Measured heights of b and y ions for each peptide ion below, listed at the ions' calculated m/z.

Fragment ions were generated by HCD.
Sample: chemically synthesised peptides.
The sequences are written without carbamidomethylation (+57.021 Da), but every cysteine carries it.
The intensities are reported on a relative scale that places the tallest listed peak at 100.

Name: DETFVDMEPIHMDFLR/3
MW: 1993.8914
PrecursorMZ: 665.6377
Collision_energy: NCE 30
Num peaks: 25
175.119 13 y1
245.077 89 b2
288.203 2 y2
346.124 41 b3
409.703 31 y6²⁺
435.271 20 y3
466.245 2 y7²⁺
493.193 8 b4
514.771 84 y8²⁺
550.298 13 y4
579.292 10 y9²⁺
592.261 4 b5
644.812 33 y10²⁺
681.339 29 y5
702.326 98 y11²⁺
723.307 6 b12²⁺
751.860 100 y12²⁺
818.398 38 y6
825.394 34 y13²⁺
875.918 21 y14²⁺
931.482 9 y7
1028.535 100 y8
1157.577 13 y9
1288.618 6 y10
1403.645 12 y11

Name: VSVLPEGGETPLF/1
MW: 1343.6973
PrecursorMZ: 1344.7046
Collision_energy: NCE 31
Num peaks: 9
187.108 8 b2
286.176 24 b3
376.223 52 y3
399.260 14 b4
477.271 21 y4
868.441 15 b9
946.452 100 y9
969.489 20 b10
1059.536 12 y10

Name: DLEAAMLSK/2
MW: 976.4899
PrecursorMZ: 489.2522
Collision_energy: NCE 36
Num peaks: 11
147.113 33 y1
229.118 72 b2
234.145 100 y2
239.638 1 y4²⁺
347.229 81 y3
358.161 16 b3
429.198 2 b4
478.269 48 y4
549.307 47 y5
620.344 88 y6
749.386 87 y7

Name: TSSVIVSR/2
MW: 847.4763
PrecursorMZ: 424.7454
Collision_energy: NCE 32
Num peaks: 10
175.119 61 y1
189.087 25 b2
237.655 4 y4²⁺
262.151 16 y2
276.119 3 b3
361.219 48 y3
474.303 100 y4
573.372 35 y5
660.404 89 y6
747.436 25 y7

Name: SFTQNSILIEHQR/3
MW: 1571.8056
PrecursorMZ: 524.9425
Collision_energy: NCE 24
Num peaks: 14
235.108 17 b2
303.178 1 y2
336.155 3 b3
341.685 2 y5²⁺
398.227 2 y6²⁺
440.236 3 y3
555.307 14 y9²⁺
569.279 5 y4
619.336 15 y10²⁺
669.860 100 y11²⁺
682.363 5 y5
743.394 1 y12²⁺
795.447 4 y6
1109.606 1 y9

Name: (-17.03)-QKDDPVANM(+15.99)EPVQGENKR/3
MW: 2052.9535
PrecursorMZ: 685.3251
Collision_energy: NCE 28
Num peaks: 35
175.119 7 y1
240.134 16 b2
302.164 3 y5²⁺
303.214 2 y2
355.161 16 b3
366.193 6 y6²⁺
417.257 4 y3
426.198 3 b8²⁺
464.254 47 y8²⁺
470.188 77 b4
499.716 13 b9²⁺
528.775 4 y9²⁺
546.299 4 y4
564.237 5 b10²⁺
567.241 5 b5
602.293 10 y10²⁺
603.321 36 y5
612.764 3 b11²⁺
659.314 29 y11²⁺
666.309 48 b6
694.833 65 y12²⁺
731.379 41 y6
737.346 17 b7
744.367 9 y13²⁺
792.894 100 y14²⁺
830.448 8 y7
850.407 9 y15²⁺
851.389 13 b8
907.921 14 y16²⁺
927.501 52 y8
998.425 5 b9
1056.543 6 y9
1127.467 20 b10
1317.622 2 y11
1323.589 3 b12

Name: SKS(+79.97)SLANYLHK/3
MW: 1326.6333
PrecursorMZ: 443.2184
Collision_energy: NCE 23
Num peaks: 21
147.113 35 y1
216.134 25 b2
280.663 20 y4²⁺
284.172 28 y2
292.128 7 b5²⁺
327.647 9 b6²⁺
337.685 25 y5²⁺
373.203 36 y6²⁺
384.668 14 b7²⁺
397.256 51 y3
466.200 8 b8²⁺
473.261 8 y8²⁺
556.760 36 y9²⁺
560.319 80 y4
583.249 45 b5
591.271 21 b10²⁺
654.286 23 b6
674.362 100 y5
745.399 43 y6
768.329 27 b7
931.392 6 b8